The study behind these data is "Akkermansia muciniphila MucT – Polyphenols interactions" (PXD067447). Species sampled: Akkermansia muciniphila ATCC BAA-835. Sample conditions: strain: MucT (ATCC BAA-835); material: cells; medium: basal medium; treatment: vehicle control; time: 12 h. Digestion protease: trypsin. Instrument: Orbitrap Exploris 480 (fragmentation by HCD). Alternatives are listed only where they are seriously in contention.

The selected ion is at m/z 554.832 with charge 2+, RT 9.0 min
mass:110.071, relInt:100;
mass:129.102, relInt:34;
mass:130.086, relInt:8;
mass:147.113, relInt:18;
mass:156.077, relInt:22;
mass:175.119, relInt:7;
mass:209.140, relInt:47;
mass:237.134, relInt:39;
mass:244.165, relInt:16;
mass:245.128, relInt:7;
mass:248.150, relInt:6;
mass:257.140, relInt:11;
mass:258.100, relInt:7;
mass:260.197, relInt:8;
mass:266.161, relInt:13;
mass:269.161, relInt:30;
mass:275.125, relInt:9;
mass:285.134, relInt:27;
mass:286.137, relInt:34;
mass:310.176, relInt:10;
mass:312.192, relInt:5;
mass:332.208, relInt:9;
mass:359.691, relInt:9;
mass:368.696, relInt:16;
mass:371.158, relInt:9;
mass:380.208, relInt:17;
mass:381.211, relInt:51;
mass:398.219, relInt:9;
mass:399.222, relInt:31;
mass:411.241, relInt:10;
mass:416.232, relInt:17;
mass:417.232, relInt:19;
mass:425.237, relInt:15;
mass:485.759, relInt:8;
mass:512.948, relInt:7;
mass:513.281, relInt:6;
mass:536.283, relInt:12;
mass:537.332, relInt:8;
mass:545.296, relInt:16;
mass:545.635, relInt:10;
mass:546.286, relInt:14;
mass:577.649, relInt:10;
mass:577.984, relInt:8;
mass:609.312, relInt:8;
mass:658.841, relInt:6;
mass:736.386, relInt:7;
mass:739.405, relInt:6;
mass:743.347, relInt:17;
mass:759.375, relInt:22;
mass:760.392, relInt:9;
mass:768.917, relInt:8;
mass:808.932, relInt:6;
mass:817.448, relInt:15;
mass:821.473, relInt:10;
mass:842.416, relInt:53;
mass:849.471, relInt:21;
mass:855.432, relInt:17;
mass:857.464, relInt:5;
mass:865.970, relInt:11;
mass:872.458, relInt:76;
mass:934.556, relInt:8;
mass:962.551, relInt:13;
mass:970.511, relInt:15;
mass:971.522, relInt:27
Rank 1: VNRHAASLLK (0.90)
Mods: none | Formula: C48H85N17O13 | Calculated monoisotopic mass: 1107.6513 Da | Cleavages seen: 3 of 9 | Precursor neutral mass: 1107.649 Da
Fragment ions:
110.071  imm(H)
129.102  y1-H2O
849.471  b8
147.113  y1
416.232  b8-H2O 2+
368.696  b7 2+
425.237  b8 2+
962.551  b9
821.473  a8
359.691  b7-H2O 2+
260.197  y2
130.086  y1-NH3
934.556  a9
736.386  b7